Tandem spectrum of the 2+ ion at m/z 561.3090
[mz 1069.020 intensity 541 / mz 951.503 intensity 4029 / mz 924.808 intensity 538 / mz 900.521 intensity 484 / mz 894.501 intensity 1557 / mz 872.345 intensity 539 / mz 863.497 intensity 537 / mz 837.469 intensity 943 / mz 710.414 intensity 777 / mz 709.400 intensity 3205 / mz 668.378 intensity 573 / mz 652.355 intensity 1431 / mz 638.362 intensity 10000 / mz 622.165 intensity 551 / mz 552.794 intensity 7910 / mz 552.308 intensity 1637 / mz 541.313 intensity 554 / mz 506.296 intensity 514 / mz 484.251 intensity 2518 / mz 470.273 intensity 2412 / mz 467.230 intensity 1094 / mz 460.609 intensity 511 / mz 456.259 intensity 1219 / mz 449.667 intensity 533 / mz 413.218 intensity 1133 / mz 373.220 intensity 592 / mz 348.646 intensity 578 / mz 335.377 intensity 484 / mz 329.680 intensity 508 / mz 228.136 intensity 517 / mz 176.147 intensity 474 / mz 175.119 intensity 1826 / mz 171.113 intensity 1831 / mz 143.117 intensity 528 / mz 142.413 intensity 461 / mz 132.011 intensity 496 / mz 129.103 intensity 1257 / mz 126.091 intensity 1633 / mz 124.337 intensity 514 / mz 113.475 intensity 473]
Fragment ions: a1 143.117; b1 171.113; y1 175.119; b2 228.136; y3 373.220; b4 413.218; a5 456.259; b5-NH3 467.230; y4 470.273; b5 484.251; y5 541.313; prec-H2O^2 552.308; prec-NH3^2 552.794; y6 638.362; y7 709.400; y8 837.469; y10 951.503
Suggested sequence: [Acetyl]-KGGQAPAPPTR (0.99)
Molecular formula: C48H80N16O15
Theoretical neutral mass: 1120.5989 Da
Error: +4.0 ppm
Cleavages seen: 9 of 10
From protein: Scinderin (SCIN, Q9Y6U3)
Location: 501-511
Protein's organism: Homo sapiens
Order not shown by the fragments: P9-T10

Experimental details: Sample species: Homo sapiens. Proteins were digested with trypsin. MS2 fragmentation method: HCD.